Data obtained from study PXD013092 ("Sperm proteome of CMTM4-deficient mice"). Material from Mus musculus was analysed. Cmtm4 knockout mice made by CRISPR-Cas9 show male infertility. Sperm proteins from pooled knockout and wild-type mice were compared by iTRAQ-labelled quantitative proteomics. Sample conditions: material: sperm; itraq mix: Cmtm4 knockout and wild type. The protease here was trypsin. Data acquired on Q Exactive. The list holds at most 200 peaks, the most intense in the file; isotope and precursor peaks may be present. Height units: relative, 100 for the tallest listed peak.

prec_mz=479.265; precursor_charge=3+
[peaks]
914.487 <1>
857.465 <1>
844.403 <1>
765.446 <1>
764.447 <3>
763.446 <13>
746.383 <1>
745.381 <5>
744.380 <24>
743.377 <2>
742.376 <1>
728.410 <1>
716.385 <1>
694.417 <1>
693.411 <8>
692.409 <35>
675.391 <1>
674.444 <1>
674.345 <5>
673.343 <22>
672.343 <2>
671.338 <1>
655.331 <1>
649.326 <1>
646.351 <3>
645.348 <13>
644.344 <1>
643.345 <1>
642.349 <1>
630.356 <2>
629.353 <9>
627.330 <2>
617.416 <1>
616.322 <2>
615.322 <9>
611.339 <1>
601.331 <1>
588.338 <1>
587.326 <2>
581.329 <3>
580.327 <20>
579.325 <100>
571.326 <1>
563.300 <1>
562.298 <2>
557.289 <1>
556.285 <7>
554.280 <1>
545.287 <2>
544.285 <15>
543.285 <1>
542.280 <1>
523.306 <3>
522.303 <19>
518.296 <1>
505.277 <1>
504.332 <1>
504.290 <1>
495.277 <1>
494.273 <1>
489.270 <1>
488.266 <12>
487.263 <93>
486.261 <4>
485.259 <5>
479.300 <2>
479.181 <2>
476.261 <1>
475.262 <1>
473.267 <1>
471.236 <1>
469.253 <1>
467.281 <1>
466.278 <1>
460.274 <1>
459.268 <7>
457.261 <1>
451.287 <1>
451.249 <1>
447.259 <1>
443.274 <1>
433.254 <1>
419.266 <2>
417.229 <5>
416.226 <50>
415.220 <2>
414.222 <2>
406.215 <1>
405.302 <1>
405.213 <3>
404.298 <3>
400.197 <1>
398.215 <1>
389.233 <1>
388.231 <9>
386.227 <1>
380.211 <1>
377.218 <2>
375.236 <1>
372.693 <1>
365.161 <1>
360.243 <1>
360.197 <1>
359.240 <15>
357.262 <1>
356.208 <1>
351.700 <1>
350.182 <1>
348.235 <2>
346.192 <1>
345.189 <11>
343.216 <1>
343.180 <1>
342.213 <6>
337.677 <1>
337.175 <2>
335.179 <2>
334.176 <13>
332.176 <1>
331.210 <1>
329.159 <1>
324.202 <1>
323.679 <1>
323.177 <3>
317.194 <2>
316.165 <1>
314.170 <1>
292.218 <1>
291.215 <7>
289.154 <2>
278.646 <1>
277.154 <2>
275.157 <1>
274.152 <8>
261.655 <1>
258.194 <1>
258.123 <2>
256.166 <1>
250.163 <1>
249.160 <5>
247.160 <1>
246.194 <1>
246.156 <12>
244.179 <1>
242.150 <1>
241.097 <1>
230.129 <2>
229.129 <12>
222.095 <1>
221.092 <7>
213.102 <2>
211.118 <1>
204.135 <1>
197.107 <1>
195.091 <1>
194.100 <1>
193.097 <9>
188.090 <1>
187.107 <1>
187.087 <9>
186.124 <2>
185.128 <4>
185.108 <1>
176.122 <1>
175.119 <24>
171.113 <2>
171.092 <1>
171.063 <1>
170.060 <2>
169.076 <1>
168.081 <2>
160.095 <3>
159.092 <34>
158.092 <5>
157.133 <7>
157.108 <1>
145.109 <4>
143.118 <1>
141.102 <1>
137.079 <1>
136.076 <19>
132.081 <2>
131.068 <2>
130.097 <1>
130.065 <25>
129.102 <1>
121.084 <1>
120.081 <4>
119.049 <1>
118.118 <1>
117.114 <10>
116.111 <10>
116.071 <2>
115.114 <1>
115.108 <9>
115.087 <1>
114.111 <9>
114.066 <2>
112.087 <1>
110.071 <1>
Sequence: [+144.1021]-EAAAWALGYIAR
Chance of being right: 99%
Next best: none
Theoretical neutral mass: 1434.7741 Da; Explained intensity: 79%; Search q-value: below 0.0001; Source protein: Sperm-associated antigen 6 (Spag6, Q9JLI7); Protein's organism: Mus musculus; Neutral mass: 1434.773 Da; Order not fixed by the main ion series: none
Ion assignments: 579.33: y5, 487.26: b4, 416.23: b3, 692.41: y6, 159.09: W immonium, 744.38: b6, 175.12: y1, 673.34: b5, 580.33: y5 M+1, 522.30: y4, 136.08: Y immonium, 359.24: y3, 763.45: y7, 645.35: a5, 334.18: LGY internal, 229.13: y2-17, 246.16: y2, 488.27: b4 M+1, 345.19: b2, 117.11: tag reporter, 116.11: tag reporter, 193.10: GY-28 internal, 115.11: tag reporter, 388.23: a3, 114.11: tag reporter, 693.41: y6 M+1, 274.15: b1, 459.27: a4, 221.09: GY internal, 157.13: AL-28 internal, 342.21: y3-17, 745.38: b6 M+1, 417.23: b3 M+1, 158.09: y1-17, 674.35: b5 M+1, 249.16: YI-28 internal, 185.13: AL internal, 145.11: whole tag, 160.10: W immonium M+1, 523.31: y4 M+1, 405.21: ALGY internal, 646.35: a5 M+1, 764.45: y7 M+1, 581.33: y5 M+2, 562.30: y5-17, 230.13: AW-28 internal, 317.19: a2, 171.11: LG internal, 277.15: YI internal, 258.12: AW internal, 335.18: LGY internal M+1, 360.24: y3 M+1, 505.28: y4-17, 504.29: y4-18, 242.15: ALG internal, 143.12: LG-28 internal, 460.27: a4 M+1, 176.12: y1 M+1, 157.11: y1-18, 329.16: AAW internal, 112.09: R-17 immonium, 694.42: y6 M+2, 389.23: a3 M+1, 137.08: Y immonium M+1, 346.19: b2 M+1, 489.27: b4 M+2, 716.39: a6, 469.25: b4-18, 563.30: y5-17 M+1, 247.16: y2 M+1, 261.66: y4(2+), 400.20: AAAW internal, 343.22: y3-17 M+1, 914.49: b8, 194.10: GY-28 internal M+1, 406.22: ALGY internal M+1, 222.10: GY internal M+1, 115.11: tag reporter, 250.16: YI-28 internal M+1, 857.47: b7, 398.22: b3-18, 118.12: tag reporter M+1, 275.16: b1 M+1, 746.38: b6 M+2, 655.33: b5-18, 447.26: LGYI internal, 475.26: y8(2+), 765.45: y7 M+2, 473.27: parent-18(3+)